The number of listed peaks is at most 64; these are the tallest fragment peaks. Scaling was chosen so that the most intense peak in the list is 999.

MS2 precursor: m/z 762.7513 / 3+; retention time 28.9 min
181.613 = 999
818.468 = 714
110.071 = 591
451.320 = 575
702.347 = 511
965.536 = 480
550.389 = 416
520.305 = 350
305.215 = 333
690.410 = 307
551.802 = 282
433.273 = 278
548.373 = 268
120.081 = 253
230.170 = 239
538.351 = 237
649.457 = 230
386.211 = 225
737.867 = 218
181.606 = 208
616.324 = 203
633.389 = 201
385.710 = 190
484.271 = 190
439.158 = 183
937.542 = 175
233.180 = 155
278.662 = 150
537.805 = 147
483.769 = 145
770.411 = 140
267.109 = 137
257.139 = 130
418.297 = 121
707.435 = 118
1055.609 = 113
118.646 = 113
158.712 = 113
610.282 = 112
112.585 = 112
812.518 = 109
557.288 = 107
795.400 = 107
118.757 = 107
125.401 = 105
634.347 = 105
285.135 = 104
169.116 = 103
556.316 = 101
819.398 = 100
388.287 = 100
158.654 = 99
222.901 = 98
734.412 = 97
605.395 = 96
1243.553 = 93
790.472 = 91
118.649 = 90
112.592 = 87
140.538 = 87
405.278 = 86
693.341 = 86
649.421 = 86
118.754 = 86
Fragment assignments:
451.32  y1 +K(tmtpro)
550.39  y2 +V
649.46  y3 +V
812.52  y4 +Y
1055.61  y7 +GDA
433.27  b1 +(tmtpro)-Q
520.31  b2 +S
633.39  b3 +I
690.41  b4 +G
818.47  b5 +Q
965.54  b6 +F
551.80  b7(2+) +H
616.32  b8(2+) +E
702.35  b10(2+) +GD
737.87  b11(2+) +A
819.40  b12(2+) +Y
693.34  b10-18(2+)
405.28  a1
605.40  a3
790.47  a5
937.54  a6
257.14  FH-28 internal
267.11  HE internal
285.14  FH internal
439.16  HEGD internal
110.07  imm(H)
120.08  imm(F)
305.22  whole tag
Proposed peptide: (tmtpro)-QSIGQFHEGDAYVVK(tmtpro)
Confidence: very strong
Mods: a TMTpro tag on the N-terminus and a TMTpro tag on K15 | Elemental formula: C91[13C]14H162N22[15N]4O30 | Theoretical neutral mass: 2285.2301 Da | Mass error: +0.8 ppm | Share of listed intensity explained: 57% | Source protein: Supervillin (SVIL, O95425) | Position in protein: 1770-1784 | Measured neutral mass: 2285.232 Da | Stretches of unproven order: G9-D10

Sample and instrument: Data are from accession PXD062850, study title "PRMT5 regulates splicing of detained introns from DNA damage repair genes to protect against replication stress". The specimen is from Homo sapiens. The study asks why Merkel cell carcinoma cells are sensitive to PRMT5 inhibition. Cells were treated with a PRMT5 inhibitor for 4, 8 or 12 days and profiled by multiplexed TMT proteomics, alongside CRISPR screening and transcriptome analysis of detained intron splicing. Experimental condition: material: Merkel cell carcinoma cells. Enzymatic digestion was performed using trypsin. The peptide ions were fragmented by HCD; the mass spectrometer was Orbitrap Eclipse.